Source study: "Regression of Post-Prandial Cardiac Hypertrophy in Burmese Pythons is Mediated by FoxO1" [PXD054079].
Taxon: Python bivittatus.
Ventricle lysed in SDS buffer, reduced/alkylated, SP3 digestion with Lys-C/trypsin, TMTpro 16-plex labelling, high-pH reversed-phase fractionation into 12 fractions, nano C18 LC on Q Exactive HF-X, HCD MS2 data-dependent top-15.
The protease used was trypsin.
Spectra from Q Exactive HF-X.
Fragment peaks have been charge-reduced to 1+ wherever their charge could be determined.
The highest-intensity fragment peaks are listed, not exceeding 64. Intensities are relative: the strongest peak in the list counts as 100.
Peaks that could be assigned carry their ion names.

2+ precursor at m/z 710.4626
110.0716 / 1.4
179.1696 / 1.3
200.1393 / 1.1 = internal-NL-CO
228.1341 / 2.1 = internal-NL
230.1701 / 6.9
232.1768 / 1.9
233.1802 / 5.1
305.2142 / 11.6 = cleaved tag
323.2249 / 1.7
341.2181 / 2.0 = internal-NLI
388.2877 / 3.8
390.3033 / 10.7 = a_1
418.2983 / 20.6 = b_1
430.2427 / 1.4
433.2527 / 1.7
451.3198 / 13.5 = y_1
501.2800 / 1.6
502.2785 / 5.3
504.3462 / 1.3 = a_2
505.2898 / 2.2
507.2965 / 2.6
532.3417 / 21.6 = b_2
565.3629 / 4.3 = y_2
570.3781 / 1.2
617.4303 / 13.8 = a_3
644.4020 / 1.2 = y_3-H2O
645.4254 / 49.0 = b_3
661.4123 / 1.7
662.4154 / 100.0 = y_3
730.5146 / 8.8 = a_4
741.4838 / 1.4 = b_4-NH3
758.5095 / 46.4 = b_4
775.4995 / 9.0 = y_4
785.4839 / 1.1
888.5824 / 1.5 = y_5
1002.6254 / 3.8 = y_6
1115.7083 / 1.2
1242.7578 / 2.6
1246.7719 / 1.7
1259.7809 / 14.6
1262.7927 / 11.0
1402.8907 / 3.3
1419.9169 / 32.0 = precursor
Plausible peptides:
1. [+304.2071]-INLIPNK[+304.2071] (confidence 99%)
PTMs: a TMTpro tag on the N-terminus and a TMTpro tag on K7 | Chemical formula: C53[13C]14H116N12[15N]4O16 | Mass error: +0.0 ppm | Explained intensity: 83% | Backbone bonds with an ion: 6 of 6 | Protein: Heat shock protein HSP 90-alpha (HSP90AA1, A0A9F2WCM8) | Species: Python bivittatus | Stretches of unproven order: none